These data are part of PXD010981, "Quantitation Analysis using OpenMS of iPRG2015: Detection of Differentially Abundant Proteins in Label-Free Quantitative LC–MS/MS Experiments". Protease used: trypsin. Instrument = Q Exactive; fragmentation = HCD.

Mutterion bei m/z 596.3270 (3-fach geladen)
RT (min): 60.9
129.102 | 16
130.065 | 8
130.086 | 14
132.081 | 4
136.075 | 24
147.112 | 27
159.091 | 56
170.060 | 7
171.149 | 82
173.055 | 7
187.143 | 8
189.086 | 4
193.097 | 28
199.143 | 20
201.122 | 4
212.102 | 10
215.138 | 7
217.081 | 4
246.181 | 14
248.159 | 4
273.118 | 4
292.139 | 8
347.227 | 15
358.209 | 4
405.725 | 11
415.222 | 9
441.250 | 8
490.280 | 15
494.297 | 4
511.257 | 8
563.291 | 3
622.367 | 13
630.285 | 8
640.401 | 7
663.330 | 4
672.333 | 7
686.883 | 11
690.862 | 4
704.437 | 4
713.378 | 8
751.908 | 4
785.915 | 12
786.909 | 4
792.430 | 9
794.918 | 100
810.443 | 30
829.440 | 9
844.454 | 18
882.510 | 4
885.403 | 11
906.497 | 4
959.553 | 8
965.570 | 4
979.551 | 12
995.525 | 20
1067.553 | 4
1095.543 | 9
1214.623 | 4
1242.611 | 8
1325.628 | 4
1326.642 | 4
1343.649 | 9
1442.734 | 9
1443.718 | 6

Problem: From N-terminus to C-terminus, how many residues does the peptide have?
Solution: The peptide is 16 residues long.

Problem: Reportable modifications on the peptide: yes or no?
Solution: No, there is none to report.

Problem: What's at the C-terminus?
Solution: K, that is, lysine.

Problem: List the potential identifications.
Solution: VVSEEQRPGTPLFTVK
Estimated confidence: 0.99
Alternatives: nothing close

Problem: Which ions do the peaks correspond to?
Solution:
y1: 147.112
y2: 246.181
y3: 347.227
y4: 494.297
y6: 704.437
y9: 959.553
y11++: 622.367
y12++: 686.883
y14++: 794.918
y15++: 844.454
b2: 199.143
b4: 415.222
y1-H2O: 129.102
y1-NH3: 130.086
y14-H2O++: 785.915
a2: 171.149
internal SE-CO: 189.086
internal TV: 201.122
internal SE: 217.081

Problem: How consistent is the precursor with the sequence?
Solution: Theoretical m/z = 596.3281, thus error = -1.9 ppm.

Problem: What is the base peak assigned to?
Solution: Ion: y14++. m/z: 794.918. Corresponds to the last 14 residues (SEEQRPGTPLFTVK), charge 2+.

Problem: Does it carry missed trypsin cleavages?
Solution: Count: 0.